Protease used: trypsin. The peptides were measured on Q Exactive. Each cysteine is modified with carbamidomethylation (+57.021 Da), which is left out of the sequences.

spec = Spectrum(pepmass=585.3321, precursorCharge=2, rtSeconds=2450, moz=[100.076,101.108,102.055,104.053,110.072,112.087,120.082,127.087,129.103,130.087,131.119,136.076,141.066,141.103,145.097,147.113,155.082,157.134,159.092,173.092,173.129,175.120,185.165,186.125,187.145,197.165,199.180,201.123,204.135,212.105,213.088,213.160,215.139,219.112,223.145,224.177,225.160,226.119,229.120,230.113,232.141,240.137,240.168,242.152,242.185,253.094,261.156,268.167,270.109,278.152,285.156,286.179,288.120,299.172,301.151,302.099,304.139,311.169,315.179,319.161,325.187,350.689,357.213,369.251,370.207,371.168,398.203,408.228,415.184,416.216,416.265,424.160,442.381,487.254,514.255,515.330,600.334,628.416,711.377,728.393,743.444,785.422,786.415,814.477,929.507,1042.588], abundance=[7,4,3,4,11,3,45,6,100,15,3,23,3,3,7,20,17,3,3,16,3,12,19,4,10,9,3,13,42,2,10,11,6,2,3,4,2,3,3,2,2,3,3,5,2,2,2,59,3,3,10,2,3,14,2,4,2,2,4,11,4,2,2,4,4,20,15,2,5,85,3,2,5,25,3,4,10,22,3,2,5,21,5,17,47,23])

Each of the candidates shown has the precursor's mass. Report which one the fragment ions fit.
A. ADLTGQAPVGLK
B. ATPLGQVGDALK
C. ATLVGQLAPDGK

Option C: ATLVGQLAPDGK. Matched fragment ions of the b and y series: 1 for A, 2 for B and 10 for C.

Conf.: 99%
Matched peaks:
| m/z | ion |
|---|---|
| 101.11 | K immonium |
| 129.10 | y1-H2O |
| 130.09 | y1-NH3 |
| 145.10 | a2 |
| 147.11 | y1 |
| 155.08 | b2-H2O |
| 173.09 | b2 |
| 186.13 | y2-H2O |
| 204.14 | y2 |
| 268.17 | b3-H2O |
| 270.11 | internal PDG |
| 285.16 | internal VGQ |
| 286.18 | b3 |
| 299.17 | internal GQL |
| 301.15 | y3-H2O |
| 319.16 | y3 |
| 370.21 | internal GQLA |
| 398.20 | y4-H2O |
| 416.22 | y4 |
| 487.25 | y5 |
| 600.33 | y6 |
| 711.38 | y7-NH3 |
| 728.39 | y7 |
| 785.42 | y8 |
Likely interfering peptide: KLDADLVIAGR (2+), giving y1 175.12, y2 232.14, b2 242.19, b3 357.21, y4 416.27, y5 515.33, y6 628.42, y7 743.44, y8 814.48, y9 929.51, y10 1042.59